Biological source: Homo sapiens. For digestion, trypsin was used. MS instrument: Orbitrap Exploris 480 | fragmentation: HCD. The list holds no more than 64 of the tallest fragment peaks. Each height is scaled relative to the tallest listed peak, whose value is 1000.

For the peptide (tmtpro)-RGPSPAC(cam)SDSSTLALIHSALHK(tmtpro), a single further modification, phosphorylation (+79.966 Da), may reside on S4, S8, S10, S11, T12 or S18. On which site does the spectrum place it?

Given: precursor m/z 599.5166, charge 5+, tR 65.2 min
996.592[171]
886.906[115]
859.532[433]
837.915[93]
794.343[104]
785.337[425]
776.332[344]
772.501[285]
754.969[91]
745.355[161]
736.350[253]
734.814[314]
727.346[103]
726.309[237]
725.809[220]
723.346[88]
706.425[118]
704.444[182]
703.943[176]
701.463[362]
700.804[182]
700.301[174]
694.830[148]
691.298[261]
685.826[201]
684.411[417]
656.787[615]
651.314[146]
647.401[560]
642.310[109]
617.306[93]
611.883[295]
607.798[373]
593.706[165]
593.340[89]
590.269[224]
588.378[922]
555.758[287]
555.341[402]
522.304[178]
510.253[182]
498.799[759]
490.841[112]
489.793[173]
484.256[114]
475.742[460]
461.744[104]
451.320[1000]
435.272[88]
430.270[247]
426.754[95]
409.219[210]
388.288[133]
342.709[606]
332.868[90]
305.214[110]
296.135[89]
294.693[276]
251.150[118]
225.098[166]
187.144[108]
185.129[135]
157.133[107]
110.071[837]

Compatible with b6++ at 475.742 and b7++ at 555.758: S4. Not compatible: S8. Evidence: b6++ at 475.742, b7++ at 555.758 and b9++ at 656.787. Fits S4. Does not fit S10. The assignment to S4 agrees with b6++ at 475.742, b7++ at 555.758 and b9++ at 656.787, while the assignment to S11 does not. The site is S4: (tmtpro)-RGPS(ph)PAC(cam)SDSSTLALIHSALHK(tmtpro).

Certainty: near certain, 99%
Matched peaks:
m/z 110.071: Imm-H
m/z 157.133: LA-CO internal
m/z 185.129: LA internal
m/z 225.098: HS internal
m/z 251.150: IH internal
m/z 294.693: y2++
m/z 296.135: HSA internal
m/z 305.214: cleaved tag
m/z 332.868: y6+++
m/z 342.709: b4-H3PO4++
m/z 409.219: IHSA internal
m/z 426.754: b6-H3PO4++
m/z 430.270: y5++
m/z 435.272: ALIH internal
m/z 451.320: y1
m/z 475.742: b6++
m/z 489.793: y6-H2O++
m/z 498.799: y6++
m/z 555.341: y7++
m/z 555.758: b7++
m/z 588.378: y2
m/z 590.269: b8-H2O++
m/z 607.798: b9-H3PO4++
m/z 611.883: y8++
m/z 647.401: y9++
m/z 651.314: b10-H3PO4++
m/z 656.787: b9++
m/z 684.411: b4-H3PO4
m/z 691.298: b10-H2O++
m/z 694.830: b11-H3PO4++
m/z 700.301: b10++
m/z 700.804: b10++ 13C
m/z 701.463: y3
m/z 703.943: y10++
m/z 704.444: y10++ 13C
m/z 734.814: b11-H2O++
m/z 745.355: b12-H3PO4++
m/z 772.501: y4
m/z 785.337: b12-H2O++
m/z 794.343: b12++
m/z 859.532: y5
m/z 996.592: y6